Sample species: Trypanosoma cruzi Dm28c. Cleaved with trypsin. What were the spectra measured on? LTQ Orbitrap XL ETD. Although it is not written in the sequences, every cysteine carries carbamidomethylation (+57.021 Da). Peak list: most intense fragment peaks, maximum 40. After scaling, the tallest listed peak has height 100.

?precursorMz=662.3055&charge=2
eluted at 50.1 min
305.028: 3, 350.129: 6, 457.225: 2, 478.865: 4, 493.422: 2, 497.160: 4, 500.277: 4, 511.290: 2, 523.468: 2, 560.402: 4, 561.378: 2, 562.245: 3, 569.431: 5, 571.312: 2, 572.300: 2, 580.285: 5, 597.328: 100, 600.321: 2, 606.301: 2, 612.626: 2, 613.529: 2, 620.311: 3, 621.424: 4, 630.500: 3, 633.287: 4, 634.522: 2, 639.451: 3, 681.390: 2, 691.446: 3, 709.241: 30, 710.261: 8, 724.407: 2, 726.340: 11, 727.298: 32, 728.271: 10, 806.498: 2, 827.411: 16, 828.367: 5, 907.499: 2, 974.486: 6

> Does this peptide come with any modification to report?
No reportable modification.

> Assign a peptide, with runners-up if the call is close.
DAYFTEPPPMR
Confidence: 99%

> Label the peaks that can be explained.
m/z 350.13: b3
m/z 500.28: y4
m/z 580.29: y5-NH3
m/z 597.33: y5
m/z 726.34: y6
m/z 727.30: b6
m/z 827.41: y7
m/z 974.49: y8

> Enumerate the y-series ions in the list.
y4, y5, y6, y7 and y8.

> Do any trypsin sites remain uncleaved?
None were missed.